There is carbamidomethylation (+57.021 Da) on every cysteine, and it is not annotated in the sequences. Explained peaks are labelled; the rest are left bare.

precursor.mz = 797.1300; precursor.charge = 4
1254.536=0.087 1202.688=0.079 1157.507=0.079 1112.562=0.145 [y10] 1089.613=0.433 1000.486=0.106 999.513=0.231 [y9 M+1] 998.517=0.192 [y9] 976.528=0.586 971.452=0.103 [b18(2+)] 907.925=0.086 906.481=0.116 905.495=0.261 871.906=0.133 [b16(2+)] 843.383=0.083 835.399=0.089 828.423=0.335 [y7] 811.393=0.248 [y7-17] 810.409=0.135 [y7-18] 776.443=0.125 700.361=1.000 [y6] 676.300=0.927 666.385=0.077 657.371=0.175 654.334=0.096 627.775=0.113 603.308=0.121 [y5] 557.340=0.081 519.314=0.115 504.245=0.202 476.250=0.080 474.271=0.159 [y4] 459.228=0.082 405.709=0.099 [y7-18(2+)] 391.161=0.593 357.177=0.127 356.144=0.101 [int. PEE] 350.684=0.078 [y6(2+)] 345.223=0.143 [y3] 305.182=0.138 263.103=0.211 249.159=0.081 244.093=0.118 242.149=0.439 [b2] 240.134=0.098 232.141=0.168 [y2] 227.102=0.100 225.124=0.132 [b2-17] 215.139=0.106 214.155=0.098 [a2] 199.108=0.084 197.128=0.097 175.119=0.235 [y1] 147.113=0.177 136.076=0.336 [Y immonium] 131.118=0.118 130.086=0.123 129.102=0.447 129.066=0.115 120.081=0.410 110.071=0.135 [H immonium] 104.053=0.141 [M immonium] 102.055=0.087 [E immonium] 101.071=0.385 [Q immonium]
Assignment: IQLGKDNQHQGSYSEGAQMNGIQPEEIGR isolated at M+1
Match confidence: 55%
Alternative assignments: IQLGKDNQHQGSYSEGAQMN(deam)GIQPEEIGR (20%); IQLGKDNQHQGSYSEGAQ(deam)MNGIQPEEIGR (10%)

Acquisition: The sample under study is from Homo sapiens. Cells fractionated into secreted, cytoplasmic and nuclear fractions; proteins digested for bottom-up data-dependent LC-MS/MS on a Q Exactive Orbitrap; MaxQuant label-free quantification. Sample conditions: material: primary fibroblasts; treatment: untreated control; extract: cytoplasmic fraction; method: LC-MS/MS data-dependent, Q Exactive, label-free. Proteins were subjected to digestion with trypsin. Fragmentation | HCD.